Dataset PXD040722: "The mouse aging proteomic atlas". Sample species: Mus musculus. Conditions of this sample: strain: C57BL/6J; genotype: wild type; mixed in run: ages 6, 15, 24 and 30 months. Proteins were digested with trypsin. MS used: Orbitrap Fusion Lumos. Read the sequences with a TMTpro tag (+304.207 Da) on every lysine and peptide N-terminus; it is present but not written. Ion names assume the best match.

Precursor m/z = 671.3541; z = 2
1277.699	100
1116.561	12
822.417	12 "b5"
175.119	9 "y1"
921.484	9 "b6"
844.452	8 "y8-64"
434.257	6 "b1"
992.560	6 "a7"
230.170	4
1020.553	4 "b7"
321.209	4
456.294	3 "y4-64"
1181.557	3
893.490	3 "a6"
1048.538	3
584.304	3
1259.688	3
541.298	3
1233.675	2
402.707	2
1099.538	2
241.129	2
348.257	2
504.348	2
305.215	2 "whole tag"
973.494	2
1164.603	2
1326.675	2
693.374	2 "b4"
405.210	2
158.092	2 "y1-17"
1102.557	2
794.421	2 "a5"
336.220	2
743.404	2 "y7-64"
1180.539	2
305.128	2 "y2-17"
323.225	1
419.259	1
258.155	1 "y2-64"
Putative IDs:
#1 ETGTEVVM[+15.9949]R (99%)
Mods: oxidation on M8; Precursor error: +0.4 ppm; Explained intensity: 30%; Backbone bonds with an ion: 6 of 8; Source protein: Mitochondrial transcription rescue factor 1 (Mtres1, Q9CQF4); Protein's organism: Mus musculus; Measured neutral mass: 1340.694 Da